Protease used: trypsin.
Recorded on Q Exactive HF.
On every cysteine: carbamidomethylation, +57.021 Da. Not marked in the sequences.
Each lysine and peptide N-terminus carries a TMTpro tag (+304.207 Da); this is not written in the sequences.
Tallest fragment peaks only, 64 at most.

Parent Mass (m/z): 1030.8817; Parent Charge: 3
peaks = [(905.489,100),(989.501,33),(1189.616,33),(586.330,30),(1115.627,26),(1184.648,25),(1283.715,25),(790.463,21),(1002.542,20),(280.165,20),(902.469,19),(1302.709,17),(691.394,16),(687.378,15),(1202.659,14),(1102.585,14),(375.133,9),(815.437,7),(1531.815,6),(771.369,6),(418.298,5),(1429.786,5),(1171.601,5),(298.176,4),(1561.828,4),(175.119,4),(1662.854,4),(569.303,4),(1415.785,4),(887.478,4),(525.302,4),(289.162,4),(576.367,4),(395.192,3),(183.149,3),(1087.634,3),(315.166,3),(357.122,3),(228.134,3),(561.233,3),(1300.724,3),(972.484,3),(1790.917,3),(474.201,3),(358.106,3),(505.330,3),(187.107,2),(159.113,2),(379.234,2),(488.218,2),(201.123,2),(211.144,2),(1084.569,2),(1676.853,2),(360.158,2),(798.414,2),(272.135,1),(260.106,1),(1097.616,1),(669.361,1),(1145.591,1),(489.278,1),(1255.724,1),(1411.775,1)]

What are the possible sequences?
{"LSADVDPLSVQMDLLSLSSQTPSLNR": 0.99}

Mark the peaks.
* 159.113 = int(SV-28)
* 175.119 = y1
* 183.149 = int(PL-28)
* 187.107 = int(SV)
* 201.123 = int(LS)
* 211.144 = int(PL)
* 228.134 = int(VQ)
* 260.106 = int(QM)
* 272.135 = y2-17
* 280.165 = int(PLS-18)
* 289.162 = y2
* 298.176 = int(PLS)
* 315.166 = int(SVQ)
* 360.158 = int(MDL)
* 375.133 = int(QMD)
* 418.298 = b1
* 474.201 = int(VQMD)
* 488.218 = int(QMDL)
* 489.278 = y4
* 505.330 = b2
* 525.302 = int(PLSVQ)
* 569.303 = y5-17
* 576.367 = b3
* 586.330 = y5
* 669.361 = y6-18
* 687.378 = y6
* 691.394 = b4
* 790.463 = b5
* 798.414 = y7-17
* 815.437 = y7
* 887.478 = b6-18
* 902.469 = y8
* 905.489 = b6
* 989.501 = y9
* 1002.542 = b7
* 1084.569 = y10-18
* 1087.634 = a8
* 1097.616 = b8-18
* 1102.585 = y10
* 1115.627 = b8
* 1171.601 = y11-18
* 1184.648 = b9-18
* 1189.616 = y11
* 1202.659 = b9
* 1283.715 = b10-18
* 1302.709 = y12
* 1411.775 = b11-18
* 1415.785 = y13
* 1429.786 = b11

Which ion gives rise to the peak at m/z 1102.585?
For m/z 1102.585, the assignment is y10: the last 10 residues (LSSQTPSLNR), charge 1+.

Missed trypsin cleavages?
No, none.

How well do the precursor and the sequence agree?
The theoretical m/z is 1030.8819, which gives an error of -0.2 ppm.